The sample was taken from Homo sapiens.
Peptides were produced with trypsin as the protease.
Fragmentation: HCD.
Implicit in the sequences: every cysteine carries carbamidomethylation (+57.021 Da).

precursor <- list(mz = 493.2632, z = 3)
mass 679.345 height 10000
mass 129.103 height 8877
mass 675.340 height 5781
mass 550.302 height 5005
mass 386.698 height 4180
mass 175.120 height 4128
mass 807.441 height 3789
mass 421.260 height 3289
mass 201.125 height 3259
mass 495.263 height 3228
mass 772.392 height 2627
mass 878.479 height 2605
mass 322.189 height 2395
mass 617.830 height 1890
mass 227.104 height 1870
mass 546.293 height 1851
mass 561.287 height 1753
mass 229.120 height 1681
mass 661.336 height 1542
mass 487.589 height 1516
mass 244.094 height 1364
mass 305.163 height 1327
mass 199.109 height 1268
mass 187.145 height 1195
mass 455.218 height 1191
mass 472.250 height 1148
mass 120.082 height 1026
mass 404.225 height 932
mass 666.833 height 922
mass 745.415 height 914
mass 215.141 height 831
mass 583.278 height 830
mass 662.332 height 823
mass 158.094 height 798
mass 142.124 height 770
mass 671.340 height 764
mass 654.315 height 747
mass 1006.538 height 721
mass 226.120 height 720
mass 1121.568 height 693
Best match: KDLDQAKEEVFR (99%)
Elemental formula: C64H104N18O22
Calculated monoisotopic mass: 1476.7573 Da
Bonds covered: 11 of 11
Source protein: Helicase SRCAP (SRCAP, Q6ZRS2)
Organism: Homo sapiens
Stretches of unproven order: none
Peaks accounted for:
mass 679.345 height 10000 ion y5
mass 129.103 height 8877 ion none
mass 675.340 height 5781 ion y11^2
mass 550.302 height 5005 ion y4
mass 386.698 height 4180 ion none
mass 175.120 height 4128 ion y1
mass 807.441 height 3789 ion y6
mass 421.260 height 3289 ion y3
mass 201.125 height 3259 ion internal DL-CO
mass 495.263 height 3228 ion y8-NH3^2
mass 772.392 height 2627 ion none
mass 878.479 height 2605 ion y7
mass 322.189 height 2395 ion y2
mass 617.830 height 1890 ion y10^2
mass 227.104 height 1870 ion b2-NH3
mass 546.293 height 1851 ion none
mass 561.287 height 1753 ion y9^2
mass 229.120 height 1681 ion internal DL
mass 661.336 height 1542 ion y5-H2O
mass 487.589 height 1516 ion prec-NH3^3
mass 244.094 height 1364 ion internal DQ
mass 305.163 height 1327 ion y2-NH3
mass 199.109 height 1268 ion none
mass 187.145 height 1195 ion none
mass 455.218 height 1191 ion b4-NH3
mass 472.250 height 1148 ion none
mass 120.082 height 1026 ion imm F
mass 404.225 height 932 ion y6^2
mass 666.833 height 922 ion y11-NH3^2
mass 745.415 height 914 ion none
mass 215.141 height 831 ion none
mass 583.278 height 830 ion b5-NH3
mass 662.332 height 823 ion none
mass 158.094 height 798 ion y1-NH3
mass 142.124 height 770 ion none
mass 671.340 height 764 ion b6
mass 654.315 height 747 ion b6-NH3
mass 1006.538 height 721 ion y8
mass 226.120 height 720 ion b2-H2O
mass 1121.568 height 693 ion y9